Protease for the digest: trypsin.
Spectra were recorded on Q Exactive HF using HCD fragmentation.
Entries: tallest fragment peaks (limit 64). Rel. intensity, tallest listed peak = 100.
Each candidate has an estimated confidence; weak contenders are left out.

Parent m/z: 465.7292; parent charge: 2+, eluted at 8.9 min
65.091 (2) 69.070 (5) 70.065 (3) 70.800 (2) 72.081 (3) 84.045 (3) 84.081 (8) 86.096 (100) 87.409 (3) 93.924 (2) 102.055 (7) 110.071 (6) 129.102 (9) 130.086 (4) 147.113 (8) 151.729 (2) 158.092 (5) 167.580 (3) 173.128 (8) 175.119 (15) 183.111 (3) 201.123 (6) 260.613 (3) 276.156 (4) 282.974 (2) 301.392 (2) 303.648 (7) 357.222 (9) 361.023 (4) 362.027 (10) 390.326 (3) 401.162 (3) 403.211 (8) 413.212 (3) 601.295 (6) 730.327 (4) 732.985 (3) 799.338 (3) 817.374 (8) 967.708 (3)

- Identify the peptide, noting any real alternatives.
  {"ISETSHEK": "high"}

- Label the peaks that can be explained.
  y1 = 147.113; y2 = 276.156; y3 = 413.212; y5 = 601.295; y6 = 730.327; y7 = 817.374; b2 = 201.123; y1-H2O = 129.102; y1-NH3 = 130.086; b2-H2O = 183.111; a2 = 173.128; imm. E-H2O = 84.045; imm. K-NH3 = 84.081; imm. L/I = 86.096; imm. E = 102.055; imm. H = 110.071